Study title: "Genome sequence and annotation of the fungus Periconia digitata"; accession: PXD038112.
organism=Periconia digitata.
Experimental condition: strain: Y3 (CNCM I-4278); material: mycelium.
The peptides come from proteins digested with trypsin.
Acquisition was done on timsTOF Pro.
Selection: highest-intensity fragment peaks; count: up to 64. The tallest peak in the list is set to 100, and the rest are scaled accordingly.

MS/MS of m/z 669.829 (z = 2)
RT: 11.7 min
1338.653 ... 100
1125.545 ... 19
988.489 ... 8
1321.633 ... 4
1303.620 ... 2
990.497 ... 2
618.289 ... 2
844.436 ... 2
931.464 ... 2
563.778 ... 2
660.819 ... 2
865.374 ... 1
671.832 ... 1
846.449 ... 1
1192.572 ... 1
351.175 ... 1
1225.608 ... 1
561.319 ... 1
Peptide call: NVHGSGPESVLDK (99%)
Cleavages seen: 6 of 12; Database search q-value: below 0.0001; Source protein: Uncharacterized protein (PDIGIT_LOCUS11894, A0A9W4UML8); Observed mass: 1337.643 Da; Stretches of unproven order: N1-V2, G6-E8, V10-K13
Explained peaks: b3+ at 351.175 | y5+ at 561.319 | y8+ at 844.436 | b9+ at 865.374 | y9+ at 931.464 | y10+ at 988.489 | y11+ at 1125.545 | p+ at 1338.653